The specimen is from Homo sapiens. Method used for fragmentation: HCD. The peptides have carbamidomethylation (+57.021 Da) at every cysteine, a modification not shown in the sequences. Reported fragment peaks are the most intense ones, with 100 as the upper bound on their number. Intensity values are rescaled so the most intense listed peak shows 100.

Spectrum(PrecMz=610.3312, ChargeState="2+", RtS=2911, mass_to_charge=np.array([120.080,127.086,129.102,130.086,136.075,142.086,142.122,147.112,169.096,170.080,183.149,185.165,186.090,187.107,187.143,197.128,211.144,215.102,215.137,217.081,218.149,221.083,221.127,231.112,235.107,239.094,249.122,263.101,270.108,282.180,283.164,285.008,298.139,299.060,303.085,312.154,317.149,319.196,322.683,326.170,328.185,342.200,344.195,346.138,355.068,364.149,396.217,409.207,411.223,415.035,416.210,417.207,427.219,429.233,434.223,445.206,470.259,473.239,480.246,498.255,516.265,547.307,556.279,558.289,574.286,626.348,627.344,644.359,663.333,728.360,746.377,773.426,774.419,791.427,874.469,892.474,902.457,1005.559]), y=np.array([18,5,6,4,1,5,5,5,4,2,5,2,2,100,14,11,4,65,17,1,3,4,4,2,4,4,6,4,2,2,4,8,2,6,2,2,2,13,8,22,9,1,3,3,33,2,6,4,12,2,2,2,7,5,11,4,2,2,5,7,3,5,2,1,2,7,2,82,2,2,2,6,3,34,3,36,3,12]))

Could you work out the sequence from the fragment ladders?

The precursor is at m/z 610.3312, its charge is 2+, and its neutral mass is 1218.648 Da.

y series read C-terminus first; origin at water plus a proton (19.018):
y1 147.112: +128.094 = K
y2 218.149: +71.037 = A
y3 319.196: +101.047 = T
y4 434.223: +115.027 = D
y5 547.307: +113.084 = L/I
y6 644.359: +97.052 = P
y7 791.427: +147.068 = F
y8 892.474: +101.047 = T
y9 1005.559: +113.085 = L/I
The last y ion falls 214.10 short of MH+, which corresponds to possibly D + V

b series, read from the N-terminus, starting from a proton (1.007):
b2 215.102: +214.095 = possibly D + V
b3 328.185: +113.083 = L/I
b4 429.233: +101.048 = T

Putting the steps together: [214.095]LTFPLDTAK. This is not a full sequence. Read L as L or I.

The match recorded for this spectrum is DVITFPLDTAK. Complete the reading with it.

DV accounts for the 214.095 gap (calc. 214.095).
Calculated mass 1218.650 Da; observed 1218.648 Da.

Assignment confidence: 99%
Fragment ions: {"187.11": "a2", "644.36": "y6", "215.10": "b2", "892.47": "y8", "791.43": "y7", "326.17": "int(PLD)", "120.08": "F immonium", "215.14": "int(IT)", "187.14": "int(IT-CO)", "319.20": "y3", "411.22": "b4-H2O", "1005.56": "y9", "197.13": "int(IT-H2O)", "434.22": "y4", "328.19": "b3", "322.68": "y6++", "427.22": "int(PLDT)", "626.35": "y6-H2O", "498.26": "int(PLDTA)", "129.10": "y1-H2O", "396.22": "y7++", "249.12": "int(TF)", "547.31": "y5", "183.15": "int(PL-CO)", "429.23": "b4", "147.11": "y1", "221.13": "int(TF-CO)", "211.14": "int(PL)", "130.09": "y1-NH3", "218.15": "y2", "874.47": "y8-H2O", "473.24": "int(FPLD)", "416.21": "y4-H2O", "231.11": "int(TF-H2O)", "217.08": "int(DT)", "558.29": "b5-H2O"}